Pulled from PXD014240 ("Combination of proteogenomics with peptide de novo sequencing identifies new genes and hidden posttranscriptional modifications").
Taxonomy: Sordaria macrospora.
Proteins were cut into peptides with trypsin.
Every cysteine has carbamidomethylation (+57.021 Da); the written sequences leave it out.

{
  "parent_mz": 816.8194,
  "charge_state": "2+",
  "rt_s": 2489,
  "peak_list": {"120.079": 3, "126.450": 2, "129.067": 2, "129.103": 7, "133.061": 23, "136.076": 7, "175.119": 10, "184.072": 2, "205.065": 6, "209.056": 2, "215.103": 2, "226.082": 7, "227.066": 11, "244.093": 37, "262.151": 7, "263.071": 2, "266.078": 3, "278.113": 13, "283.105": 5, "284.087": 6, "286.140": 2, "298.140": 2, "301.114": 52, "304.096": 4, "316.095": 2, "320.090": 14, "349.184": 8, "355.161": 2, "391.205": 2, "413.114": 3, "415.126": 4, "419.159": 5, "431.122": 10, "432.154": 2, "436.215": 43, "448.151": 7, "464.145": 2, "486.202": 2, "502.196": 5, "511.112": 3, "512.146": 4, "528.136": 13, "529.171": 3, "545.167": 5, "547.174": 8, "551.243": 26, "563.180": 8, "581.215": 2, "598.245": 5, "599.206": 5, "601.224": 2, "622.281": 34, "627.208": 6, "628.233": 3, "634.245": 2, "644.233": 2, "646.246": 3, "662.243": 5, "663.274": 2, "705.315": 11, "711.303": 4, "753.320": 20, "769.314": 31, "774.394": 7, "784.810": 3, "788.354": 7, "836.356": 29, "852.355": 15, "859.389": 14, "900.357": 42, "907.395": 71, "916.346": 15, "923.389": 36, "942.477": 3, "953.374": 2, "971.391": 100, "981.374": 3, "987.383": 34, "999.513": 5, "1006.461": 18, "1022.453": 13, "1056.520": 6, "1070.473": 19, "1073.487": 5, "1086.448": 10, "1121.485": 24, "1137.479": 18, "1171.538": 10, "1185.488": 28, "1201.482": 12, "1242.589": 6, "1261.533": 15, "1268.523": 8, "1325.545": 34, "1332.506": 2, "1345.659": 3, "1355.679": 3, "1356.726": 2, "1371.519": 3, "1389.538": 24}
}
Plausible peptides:
- DQGM(ox)DVAM(ox)MADSSSR, 55%
- DQGM(ox)DVAMM(ox)ADSSSR, 45%
Protein's organism: Sordaria macrospora
Precursor neutral mass: 1631.624 Da
Fragment assignments, assuming the first:
  175.119 y1
  205.065 internal-GM(ox)
  215.103 internal-DV
  226.082 b2-18
  227.066 b2-17
  244.093 b2
  262.151 y2
  263.071 internal-M(ox)D
  283.105 b3-18
  284.087 b3-17
  286.140 internal-DVA
  301.114 b3
  320.090 internal-GM(ox)D
  349.184 y3
  419.159 internal-GM(ox)DV
  431.122 b4-17
  436.215 y4
  448.151 b4
  486.202 y9^2+
  545.167 b5-18
  551.243 y5
  563.180 b5
  598.245 b6-64
  622.281 y6
  644.233 b6-18
  662.243 b6
  753.320 y7
  836.356 y8-64
  900.357 y8
  907.395 y9-64
  953.374 y9-18
  971.391 y9
  1006.461 y10-64
  1070.473 y10
  1121.485 y11-64
  1185.488 y11
  1268.523 y12-64
  1325.545 y13-64
  1389.538 y13